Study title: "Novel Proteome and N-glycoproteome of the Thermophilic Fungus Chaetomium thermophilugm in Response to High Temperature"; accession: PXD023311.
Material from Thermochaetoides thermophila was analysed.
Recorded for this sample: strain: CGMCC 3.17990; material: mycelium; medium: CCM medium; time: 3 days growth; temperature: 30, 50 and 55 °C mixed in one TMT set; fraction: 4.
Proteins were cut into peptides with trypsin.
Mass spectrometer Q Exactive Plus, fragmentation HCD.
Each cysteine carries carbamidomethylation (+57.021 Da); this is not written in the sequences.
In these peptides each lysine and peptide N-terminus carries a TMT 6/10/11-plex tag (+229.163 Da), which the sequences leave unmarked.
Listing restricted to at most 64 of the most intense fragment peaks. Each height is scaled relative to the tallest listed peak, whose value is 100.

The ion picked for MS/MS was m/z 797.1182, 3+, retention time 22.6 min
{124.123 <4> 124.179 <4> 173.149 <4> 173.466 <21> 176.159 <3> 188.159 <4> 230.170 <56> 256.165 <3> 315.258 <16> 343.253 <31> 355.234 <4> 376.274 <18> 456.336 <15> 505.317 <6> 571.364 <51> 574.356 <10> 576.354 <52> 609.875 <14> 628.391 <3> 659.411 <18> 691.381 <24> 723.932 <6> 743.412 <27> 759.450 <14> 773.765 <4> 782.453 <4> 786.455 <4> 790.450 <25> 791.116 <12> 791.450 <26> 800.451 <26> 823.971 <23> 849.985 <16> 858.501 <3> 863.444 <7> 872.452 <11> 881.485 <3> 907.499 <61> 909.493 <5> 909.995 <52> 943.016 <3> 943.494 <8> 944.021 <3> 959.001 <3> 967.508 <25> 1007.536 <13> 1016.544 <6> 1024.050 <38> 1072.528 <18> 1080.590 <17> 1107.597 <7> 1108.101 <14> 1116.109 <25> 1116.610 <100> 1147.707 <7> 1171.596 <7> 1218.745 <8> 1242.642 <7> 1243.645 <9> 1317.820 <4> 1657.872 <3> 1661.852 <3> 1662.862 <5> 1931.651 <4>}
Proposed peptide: IIDGDEAEVAKVDAEK (very high, 99%)
Modifications: only the fixed ones | Elemental formula: C96[13C]12H180N21[15N]3O35 | Calculated mass: 2388.3357 Da | Share of listed intensity explained: 75% | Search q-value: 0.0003 | Source protein: Major facilitator superfamily (MFS) profile domain-containing protein (CTHT_0057310, G0SCI1) | Protein positions: 488-503
Annotation:
| m/z | ion |
|---|---|
| 230.170 | intact tag |
| 315.258 | a1 |
| 343.253 | b1 |
| 376.274 | y1 |
| 456.336 | b2 |
| 505.317 | y2 |
| 571.364 | b3 |
| 574.356 | y6(2+) |
| 576.354 | y3 |
| 609.875 | y7(2+) |
| 628.391 | b4 |
| 659.411 | y8(2+) |
| 691.381 | y4 |
| 723.932 | y9(2+) |
| 743.412 | b5 |
| 759.450 | y10(2+) |
| 790.450 | y5 |
| 791.116 | precursor-18(3+) |
| 791.450 | precursor-17(3+) |
| 800.451 | b11(2+) |
| 823.971 | y11(2+) |
| 849.985 | b12(2+) |
| 872.452 | b6 |
| 881.485 | y12(2+) |
| 907.499 | b13(2+) |
| 909.995 | y13(2+) |
| 943.016 | b14(2+) |
| 943.494 | b7 |
| 959.001 | y14-17(2+) |
| 967.508 | y14(2+) |
| 1007.536 | b15(2+) |
| 1024.050 | y15(2+) |
| 1072.528 | b8 |
| 1147.707 | y6 |
| 1171.596 | b9 |
| 1218.745 | y7 |
| 1242.642 | b10 |
| 1243.645 | b10 iso1 |
| 1317.820 | y8 |